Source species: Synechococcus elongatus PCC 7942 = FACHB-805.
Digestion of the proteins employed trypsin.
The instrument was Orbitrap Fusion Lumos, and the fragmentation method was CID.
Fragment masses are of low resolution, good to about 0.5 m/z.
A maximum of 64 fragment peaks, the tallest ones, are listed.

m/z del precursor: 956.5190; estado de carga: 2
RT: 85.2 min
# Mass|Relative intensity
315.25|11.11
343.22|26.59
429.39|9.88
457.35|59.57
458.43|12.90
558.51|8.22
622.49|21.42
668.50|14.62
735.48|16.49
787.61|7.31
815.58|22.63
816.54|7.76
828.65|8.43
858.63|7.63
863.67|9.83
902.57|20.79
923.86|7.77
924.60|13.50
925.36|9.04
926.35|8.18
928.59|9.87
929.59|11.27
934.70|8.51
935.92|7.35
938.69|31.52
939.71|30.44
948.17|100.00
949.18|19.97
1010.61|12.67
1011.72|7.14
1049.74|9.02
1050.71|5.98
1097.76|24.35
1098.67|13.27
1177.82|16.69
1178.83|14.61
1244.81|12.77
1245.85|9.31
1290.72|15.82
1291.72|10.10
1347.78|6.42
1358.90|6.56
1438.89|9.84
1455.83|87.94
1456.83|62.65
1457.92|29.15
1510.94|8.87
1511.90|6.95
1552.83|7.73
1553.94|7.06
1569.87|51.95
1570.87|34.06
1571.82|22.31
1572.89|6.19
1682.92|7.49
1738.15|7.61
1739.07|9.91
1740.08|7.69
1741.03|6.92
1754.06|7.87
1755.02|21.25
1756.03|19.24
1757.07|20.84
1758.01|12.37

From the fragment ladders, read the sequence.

The precursor at m/z 956.5190 with charge 2+ has a neutral mass of 1911.023 Da.

The y series goes from the C-terminus, and its starting value is water plus a proton (19.018):
y 622.49: +603.47 = unidentified residues
y 735.48: +112.99 = L/I
y 863.67: +128.19 = Q
y 1010.61: +146.94 = F
y 1097.76: +87.15 = S
y 1244.81: +147.05 = F
y 1358.90: +114.09 = N
y 1455.83: +96.93 = P
y 1569.87: +114.04 = N
Gap between the last y ion and the whole peptide (MH+): 342.16 = L/I with the terminal +229.16

Stepping through the b ions from the N-terminus, beginning from a proton (1.007):
b1 343.22: +342.21 = L/I with the terminal +229.16
b2 457.35: +114.13 = N
b4 668.50: +211.15 = maybe N + P; order not shown
b5 815.58: +147.08 = F
b6 902.57: +86.99 = S
b7 1049.74: +147.17 = F
b8 1177.82: +128.08 = Q
b9 1290.72: +112.90 = L/I
b10 1347.78: +57.06 = G
b11 1510.94: +163.16 = Y
b13 1738.15: +227.21 = maybe A + R, or L/I + N, or Q + V; order not shown
From the end of the b ladder to the whole peptide (MH+, less water): 155.87 = R

The steps fix (+229.16)-LNPNFSFQLGY<gap 227.21>R, where a mass stands for residues that they leave open. L stands for leucine or isoleucine, which have the same mass.

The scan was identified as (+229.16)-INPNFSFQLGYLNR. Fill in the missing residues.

Gap 227.21 -> LN (227.127)
Whole peptide: calculated 1911.021 Da, measured 1911.023.

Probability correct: 0.99
Matched peaks: 1455.83 y12; 1456.83 y12+i; 457.35 b2; 1569.87 y13; 1570.87 y13+i; 343.22 b1; 1097.76 y9; 815.58 b5; 622.49 y5; 902.57 b6; 1177.82 b8; 735.48 y6; 1290.72 b9; 668.50 b4; 1178.83 b8+i; 1098.67 y9+i; 458.43 b2+i; 1244.81 y10; 1010.61 y8; 315.25 a1; 1291.72 b9+i; 1739.07 b13+i; 429.39 a2; 1438.89 y12-NH3; 863.67 y7; 1245.85 y10+i; 1049.74 b7; 1510.94 b11; 816.54 b5+i; 1552.83 y13-NH3; 1738.15 b13; 787.61 a5; 1011.72 y8+i; 1553.94 y13-NH3+i; 1511.90 b11+i; 1358.90 y11; 1347.78 b10; 1050.71 b7+i